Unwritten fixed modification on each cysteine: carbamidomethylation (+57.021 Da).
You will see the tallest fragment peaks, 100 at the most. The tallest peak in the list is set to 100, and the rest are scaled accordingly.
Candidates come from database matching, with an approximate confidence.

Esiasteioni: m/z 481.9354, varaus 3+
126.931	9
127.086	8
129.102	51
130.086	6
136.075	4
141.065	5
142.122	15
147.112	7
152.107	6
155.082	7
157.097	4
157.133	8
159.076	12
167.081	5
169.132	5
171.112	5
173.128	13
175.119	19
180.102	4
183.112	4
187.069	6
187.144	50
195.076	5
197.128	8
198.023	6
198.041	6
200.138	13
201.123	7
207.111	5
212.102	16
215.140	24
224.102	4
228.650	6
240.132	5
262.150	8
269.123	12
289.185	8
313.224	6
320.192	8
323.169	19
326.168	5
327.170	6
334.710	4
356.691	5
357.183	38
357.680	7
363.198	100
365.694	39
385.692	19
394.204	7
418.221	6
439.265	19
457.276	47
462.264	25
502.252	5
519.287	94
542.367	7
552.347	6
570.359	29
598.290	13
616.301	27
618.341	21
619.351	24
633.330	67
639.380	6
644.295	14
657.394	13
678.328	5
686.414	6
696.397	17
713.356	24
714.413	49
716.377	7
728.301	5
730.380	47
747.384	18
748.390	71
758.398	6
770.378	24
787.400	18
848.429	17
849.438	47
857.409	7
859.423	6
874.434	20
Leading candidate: KAIGSISGPNGVTSR 99%
Modifications: none
Formula: C60H106N20O21
Error: +0.2 ppm
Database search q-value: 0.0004
Measured neutral mass: 1442.784 Da
Termini: one end was not made by the enzyme
Identified fragments: 175.119 (y1), 262.150 (y2), 363.198 (y3), 462.264 (y4), 519.287 (y5), 633.330 (y6), 730.380 (y7), 365.694 (y7++), 787.400 (y8), 394.204 (y8++), 874.434 (y9), 200.138 (b2), 313.224 (b3), 457.276 (b5), 570.359 (b6), 657.394 (b7), 714.413 (b8), 616.301 (y6-NH3), 713.356 (y7-NH3), 356.691 (y7-H2O++), 357.183 (y7-NH3++), 770.378 (y8-NH3), 385.692 (y8-NH3++), 857.409 (y9-NH3), 183.112 (b2-NH3), 439.265 (b5-H2O), 552.347 (b6-H2O), 639.380 (b7-H2O), 320.192 (b7-H2O++), 696.397 (b8-H2O), 542.367 (a6), 686.414 (a8), 127.086 (int(GP-CO)), 129.102 (int(GV-CO)), 155.082 (int(GP)), 157.097 (int(GV)), 171.112 (int(IG)), 173.128 (int(SI-CO)), 201.123 (int(SI)), 212.102 (int(PN)), 269.123 (int(GPN))

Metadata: Digested with trypsin. Fragmentation was done with HCD.